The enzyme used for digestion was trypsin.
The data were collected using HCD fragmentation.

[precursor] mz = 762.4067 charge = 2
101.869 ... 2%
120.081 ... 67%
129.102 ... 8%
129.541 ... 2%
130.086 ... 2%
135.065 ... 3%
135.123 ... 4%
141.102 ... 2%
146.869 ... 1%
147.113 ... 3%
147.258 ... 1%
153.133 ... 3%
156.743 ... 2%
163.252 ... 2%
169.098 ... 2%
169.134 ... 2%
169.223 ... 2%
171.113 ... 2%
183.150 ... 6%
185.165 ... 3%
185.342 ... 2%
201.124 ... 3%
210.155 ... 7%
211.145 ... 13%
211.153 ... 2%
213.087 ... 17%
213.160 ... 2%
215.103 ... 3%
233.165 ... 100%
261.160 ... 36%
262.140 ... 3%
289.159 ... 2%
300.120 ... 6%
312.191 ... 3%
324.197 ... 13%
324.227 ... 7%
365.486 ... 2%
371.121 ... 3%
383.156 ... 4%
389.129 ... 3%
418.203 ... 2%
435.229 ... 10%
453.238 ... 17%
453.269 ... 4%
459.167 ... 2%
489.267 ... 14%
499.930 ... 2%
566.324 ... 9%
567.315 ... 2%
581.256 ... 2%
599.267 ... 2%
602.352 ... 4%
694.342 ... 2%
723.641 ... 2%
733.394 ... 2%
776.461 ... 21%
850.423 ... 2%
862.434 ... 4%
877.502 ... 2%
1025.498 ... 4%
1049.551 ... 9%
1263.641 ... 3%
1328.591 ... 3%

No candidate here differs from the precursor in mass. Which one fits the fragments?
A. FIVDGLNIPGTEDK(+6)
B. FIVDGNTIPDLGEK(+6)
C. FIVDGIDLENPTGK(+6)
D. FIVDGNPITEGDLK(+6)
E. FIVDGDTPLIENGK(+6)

Answer: E

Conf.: very strong
Fragment annotation:
imm F: 120.081
y1-H2O: 135.123
y1: 153.133
internal PL-CO: 183.150
internal IV-CO: 185.165
y2: 210.155
internal PL: 211.145
internal IV: 213.160
internal VD: 215.103
a2: 233.165
b2: 261.160
internal TPL: 312.191
y3: 324.197
internal PLI: 324.227
internal DGDT: 389.129
y4-H2O: 435.229
y4: 453.238
internal PLIE: 453.269
y5: 566.324
internal PLIEN: 567.315
y7: 776.461
y8: 877.502
y10: 1049.551